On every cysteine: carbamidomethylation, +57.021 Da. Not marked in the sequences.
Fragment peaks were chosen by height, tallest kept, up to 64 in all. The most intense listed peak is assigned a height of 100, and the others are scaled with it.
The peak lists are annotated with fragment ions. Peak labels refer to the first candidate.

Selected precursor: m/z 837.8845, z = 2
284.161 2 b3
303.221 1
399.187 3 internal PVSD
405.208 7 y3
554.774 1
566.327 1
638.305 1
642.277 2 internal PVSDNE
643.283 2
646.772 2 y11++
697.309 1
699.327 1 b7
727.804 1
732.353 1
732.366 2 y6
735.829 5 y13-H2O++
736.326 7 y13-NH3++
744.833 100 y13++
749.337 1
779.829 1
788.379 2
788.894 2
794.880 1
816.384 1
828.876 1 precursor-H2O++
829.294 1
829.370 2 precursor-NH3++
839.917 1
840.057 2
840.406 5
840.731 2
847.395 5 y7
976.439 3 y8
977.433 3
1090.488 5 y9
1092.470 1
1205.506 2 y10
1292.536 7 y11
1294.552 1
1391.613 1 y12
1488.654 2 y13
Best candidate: SVPVSDNEDNNVTER [0.99]
Mods: none; Elemental formula: C66H107N21O30; Monoisotopic mass: 1673.7493 Da; Mass error: +3.1 ppm; Share of listed intensity explained: 81%; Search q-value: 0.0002; Peptide ends: one end was not made by the enzyme; Stretches of unproven order: S1-V2, N10-V12, T13-R15

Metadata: The sample analysed here came from Adineta vaga. Recorded for this sample: material: whole animal soluble protein extract. Proteins were digested with trypsin. Mass spectrometer used: timsTOF Pro.